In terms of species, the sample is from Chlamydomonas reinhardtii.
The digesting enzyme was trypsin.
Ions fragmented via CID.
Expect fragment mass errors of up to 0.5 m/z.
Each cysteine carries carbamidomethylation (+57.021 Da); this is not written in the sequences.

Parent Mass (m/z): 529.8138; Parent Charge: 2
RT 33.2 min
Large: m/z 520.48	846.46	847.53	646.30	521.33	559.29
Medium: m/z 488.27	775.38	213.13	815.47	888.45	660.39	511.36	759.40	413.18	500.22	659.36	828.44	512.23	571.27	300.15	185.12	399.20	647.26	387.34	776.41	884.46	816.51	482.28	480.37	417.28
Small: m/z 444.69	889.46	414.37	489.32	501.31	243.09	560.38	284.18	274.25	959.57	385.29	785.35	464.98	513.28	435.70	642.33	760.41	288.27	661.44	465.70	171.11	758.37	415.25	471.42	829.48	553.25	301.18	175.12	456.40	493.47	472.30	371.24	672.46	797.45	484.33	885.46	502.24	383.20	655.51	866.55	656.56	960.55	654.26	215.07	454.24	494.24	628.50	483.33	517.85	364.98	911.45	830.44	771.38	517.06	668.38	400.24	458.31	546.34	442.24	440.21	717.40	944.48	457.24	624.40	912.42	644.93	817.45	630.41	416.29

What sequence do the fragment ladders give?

Taking the precursor at m/z 529.8138 with its charge of 2+, we get a neutral mass of 1057.613 Da.

y series (read from the C-terminus; start 19.018, water plus a proton):
y1 175.12: +156.10 = R
y2 274.25: +99.13 = V
y3 387.34: +113.09 = L/I
y4 488.27: +100.93 = T
y5 559.29: +71.02 = A
y6 660.39: +101.10 = T
y7 775.38: +114.99 = D
y8 846.46: +71.08 = A
y9 959.57: +113.11 = L/I
Step from the final y ion to the whole peptide (MH+): 99.05 = V

The b-ion series, read from the N-terminus, with a start of 1.007 (one proton):
b2 213.13: +212.12 = a gap (could be D + P, or L/I + V, in either order)
b3 284.18: +71.05 = A
b4 399.20: +115.02 = D
b5 500.22: +101.02 = T
b6 571.27: +71.05 = A
b7 672.46: +101.19 = T
b8 785.35: +112.89 = L/I
b9 884.46: +99.11 = V
From the final b ion to the full peptide (MH+, water subtracted): 156.15 = R

Match = VLADTATLVR, mass (calc.) = 1057.613 Da. Caveat: nothing in these steps tells L from I.

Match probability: 99%
Peak labels: 175.12 y1, 185.12 a2, 213.13 b2, 274.25 y2, 284.18 b3, 371.24 a4, 387.34 y3, 399.20 b4, 400.24 b4 isotope, 482.28 b5-H2O, 483.33 b5-H2O isotope, 488.27 y4, 489.32 y4 isotope, 500.22 b5, 501.31 b5 isotope, 520.48 p-H2O++, 553.25 b6-H2O, 559.29 y5, 560.38 y5 isotope, 571.27 b6, 642.33 y6-H2O, 660.39 y6, 661.44 y6 isotope, 672.46 b7, 758.37 y7-NH3, 775.38 y7, 776.41 y7 isotope, 785.35 b8, 828.44 y8-H2O, 846.46 y8, 847.53 y8 isotope, 866.55 b9-H2O, 884.46 b9, 885.46 b9 isotope, 959.57 y9, 960.55 y9 isotope